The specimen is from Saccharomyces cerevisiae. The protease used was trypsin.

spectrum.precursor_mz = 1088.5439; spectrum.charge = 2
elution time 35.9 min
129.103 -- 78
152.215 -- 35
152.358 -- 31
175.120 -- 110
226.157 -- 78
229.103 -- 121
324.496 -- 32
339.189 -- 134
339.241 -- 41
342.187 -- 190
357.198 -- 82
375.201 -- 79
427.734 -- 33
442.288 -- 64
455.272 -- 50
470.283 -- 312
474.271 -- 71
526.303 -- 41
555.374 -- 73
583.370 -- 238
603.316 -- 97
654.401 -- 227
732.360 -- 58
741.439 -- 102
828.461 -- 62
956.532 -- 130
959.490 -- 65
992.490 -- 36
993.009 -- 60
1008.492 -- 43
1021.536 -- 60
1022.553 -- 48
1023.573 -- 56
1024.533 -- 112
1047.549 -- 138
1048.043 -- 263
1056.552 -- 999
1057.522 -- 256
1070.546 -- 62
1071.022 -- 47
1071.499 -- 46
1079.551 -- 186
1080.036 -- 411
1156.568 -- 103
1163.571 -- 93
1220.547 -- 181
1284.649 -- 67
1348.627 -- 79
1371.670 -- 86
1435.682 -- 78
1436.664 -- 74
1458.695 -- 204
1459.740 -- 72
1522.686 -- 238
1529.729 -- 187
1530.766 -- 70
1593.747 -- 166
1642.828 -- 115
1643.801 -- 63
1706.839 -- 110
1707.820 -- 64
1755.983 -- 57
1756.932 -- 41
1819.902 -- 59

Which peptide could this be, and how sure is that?
KPMIIASSQGGM[Oxidation]NIEEVAER (prob. 99%)

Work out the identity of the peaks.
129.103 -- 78 ?
152.215 -- 35 ?
152.358 -- 31 ?
175.120 -- 110 y1
226.157 -- 78 b2
229.103 -- 121 internal-PM
324.496 -- 32 ?
339.189 -- 134 b3-18
339.241 -- 41 ?
342.187 -- 190 internal-PMI
357.198 -- 82 b3
375.201 -- 79 y3
427.734 -- 33 ?
442.288 -- 64 a4
455.272 -- 50 internal-PMII
470.283 -- 312 b4
474.271 -- 71 y4
526.303 -- 41 ?
555.374 -- 73 a5
583.370 -- 238 b5
603.316 -- 97 y5
654.401 -- 227 b6
732.360 -- 58 y6
741.439 -- 102 b7
828.461 -- 62 b8
956.532 -- 130 b9
959.490 -- 65 y8
992.490 -- 36 b19-18^2+
993.009 -- 60 ?
1008.492 -- 43 ?
1021.536 -- 60 ?
1022.553 -- 48 ?
1023.573 -- 56 ?
1024.533 -- 112 ?
1047.549 -- 138 ?
1048.043 -- 263 ?
1056.552 -- 999 parent-64^2+
1057.522 -- 256 ?
1070.546 -- 62 ?
1071.022 -- 47 ?
1071.499 -- 46 ?
1079.551 -- 186 parent-18^2+
1080.036 -- 411 parent-17^2+
1156.568 -- 103 y11-64
1163.571 -- 93 ?
1220.547 -- 181 ?
1284.649 -- 67 ?
1348.627 -- 79 y12
1371.670 -- 86 y13-64
1435.682 -- 78 ?
1436.664 -- 74 ?
1458.695 -- 204 y14-64
1459.740 -- 72 ?
1522.686 -- 238 y14
1529.729 -- 187 y15-64
1530.766 -- 70 ?
1593.747 -- 166 y15
1642.828 -- 115 ?
1643.801 -- 63 ?
1706.839 -- 110 ?
1707.820 -- 64 ?
1755.983 -- 57 ?
1756.932 -- 41 ?
1819.902 -- 59 y17

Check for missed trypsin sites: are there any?
None were missed.

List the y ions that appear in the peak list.
y1, y3, y4, y5, y6, y8, y12, y14, y15 and y17.

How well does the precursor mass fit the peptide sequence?
Error in ppm: +3.1 (calculated m/z 1088.5405).

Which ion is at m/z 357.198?
m/z 357.198 corresponds to b3, i.e. the first 3 residues (KPM), charge 1+.